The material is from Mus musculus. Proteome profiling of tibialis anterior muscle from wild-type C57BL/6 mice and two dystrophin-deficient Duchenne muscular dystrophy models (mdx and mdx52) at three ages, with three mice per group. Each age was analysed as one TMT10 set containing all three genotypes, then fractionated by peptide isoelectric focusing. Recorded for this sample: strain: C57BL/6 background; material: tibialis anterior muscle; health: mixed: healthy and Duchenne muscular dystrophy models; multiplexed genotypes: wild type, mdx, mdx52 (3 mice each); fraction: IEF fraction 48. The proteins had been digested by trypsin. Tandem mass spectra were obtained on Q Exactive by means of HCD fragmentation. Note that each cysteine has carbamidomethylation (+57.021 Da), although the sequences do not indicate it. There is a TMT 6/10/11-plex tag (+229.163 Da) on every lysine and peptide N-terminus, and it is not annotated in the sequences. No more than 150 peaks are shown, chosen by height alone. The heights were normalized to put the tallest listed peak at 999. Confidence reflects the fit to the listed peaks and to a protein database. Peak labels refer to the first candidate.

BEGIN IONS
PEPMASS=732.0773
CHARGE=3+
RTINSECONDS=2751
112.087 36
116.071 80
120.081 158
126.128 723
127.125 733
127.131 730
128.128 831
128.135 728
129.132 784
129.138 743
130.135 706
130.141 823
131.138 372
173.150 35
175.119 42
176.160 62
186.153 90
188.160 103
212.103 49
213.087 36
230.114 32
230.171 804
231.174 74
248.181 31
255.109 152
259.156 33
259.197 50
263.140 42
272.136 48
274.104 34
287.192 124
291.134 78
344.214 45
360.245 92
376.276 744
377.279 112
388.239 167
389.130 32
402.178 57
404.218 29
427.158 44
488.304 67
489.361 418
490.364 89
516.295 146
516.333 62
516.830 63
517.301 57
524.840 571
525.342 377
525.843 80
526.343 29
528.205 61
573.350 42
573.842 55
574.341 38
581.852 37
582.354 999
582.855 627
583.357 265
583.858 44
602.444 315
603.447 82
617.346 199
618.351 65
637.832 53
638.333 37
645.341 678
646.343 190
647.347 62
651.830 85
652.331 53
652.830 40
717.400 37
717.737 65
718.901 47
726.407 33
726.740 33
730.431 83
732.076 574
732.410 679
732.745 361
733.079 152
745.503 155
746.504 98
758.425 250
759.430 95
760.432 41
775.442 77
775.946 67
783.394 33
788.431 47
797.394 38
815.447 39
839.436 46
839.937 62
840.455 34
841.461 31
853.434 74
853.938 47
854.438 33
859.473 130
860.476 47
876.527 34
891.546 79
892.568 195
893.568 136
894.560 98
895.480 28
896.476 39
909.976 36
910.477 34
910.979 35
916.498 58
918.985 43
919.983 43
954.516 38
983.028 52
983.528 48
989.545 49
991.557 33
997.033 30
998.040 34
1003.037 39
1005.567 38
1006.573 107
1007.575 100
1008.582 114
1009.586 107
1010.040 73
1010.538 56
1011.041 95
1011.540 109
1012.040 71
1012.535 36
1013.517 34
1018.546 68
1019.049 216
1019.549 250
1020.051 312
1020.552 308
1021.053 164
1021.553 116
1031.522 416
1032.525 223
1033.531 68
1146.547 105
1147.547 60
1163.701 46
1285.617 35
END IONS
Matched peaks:
376.276: y1 +K
489.361: y2 +I
602.444: y3 +L
745.503: y4 +E[Methyl]
892.568: y5 +F
524.840: y6^2+ +R
1163.701: y7 +D
582.354: y7^2+
718.901: y10^2+ +TGD
775.442: y11^2+ +I
954.516: y14^2+ +TQE
287.192: b1 +G
388.239: b2 +T
516.295: b3 +Q
645.341: b4 +E
758.425: b5 +I
859.473: b6 +T
916.498: b7 +G
1031.522: b8 +D
1146.547: b9 +D
651.830: b10^2+ +R
853.434: b13^2+ +FE[Methyl]L
909.976: b14^2+ +I
573.350: y7-H2O^2+
573.842: y7-NH3^2+
895.480: y13-NH3^2+
1013.517: b8-H2O
1285.617: b10-NH3
259.197: a1
360.245: a2
488.304: a3
617.346: a4
730.431: a5
726.407: prec-NH3^3+
732.076: prec^3+
212.103: int TQ-H2O
230.114: int TQ
263.140: int FE[Methyl]-CO
272.136: int DR
274.104: int TGD
291.134: int FE[Methyl]
389.130: int TGDD
404.218: int FE[Methyl]L
517.301: int FE[Methyl]LI
112.087: imm(R-NH3)
120.081: imm(F)
230.171: cleaved tag
126.128: tag reporter
127.125: tag reporter
127.131: tag reporter
128.128: tag reporter
128.135: tag reporter
129.132: tag reporter
129.138: tag reporter
130.135: tag reporter
130.141: tag reporter
131.138: tag reporter
231.174: cleaved tag iso1
377.279: y1 iso1
490.364: y2 iso1
525.342: y6^2+ iso1
525.843: y6^2+ iso2
526.343: y6^2+ iso3
574.341: y7-NH3^2+ iso1
582.855: y7^2+ iso1
583.357: y7^2+ iso2
583.858: y7^2+ iso3
603.447: y3 iso1
618.351: a4 iso1
646.343: b4 iso1
647.347: b4 iso2
652.331: b10^2+ iso1
652.830: b10^2+ iso2
726.740: prec-NH3^3+ iso1
732.410: prec^3+ iso1
732.745: prec^3+ iso2
733.079: prec^3+ iso3
746.504: y4 iso1
759.430: b5 iso1
760.432: b5 iso2
775.946: y11^2+ iso1
853.938: b13^2+ iso1
854.438: b13^2+ iso2
860.476: b6 iso1
893.568: y5 iso1
910.477: b14^2+ iso1
910.979: b14^2+ iso2
1032.525: b8 iso1
1033.531: b8 iso2
1147.547: b9 iso1
Best hit: GTQEITGDDRFE[Methyl]LIK
Probability: 90%
Modified residues: methylation on E12
Calculated mass: 2193.2047 Da
Precursor error: +2.4 ppm
Share of listed intensity explained: 82%
Bond coverage: 14 of 14
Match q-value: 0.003
Taxon: Mus musculus
Order not shown by the fragments: none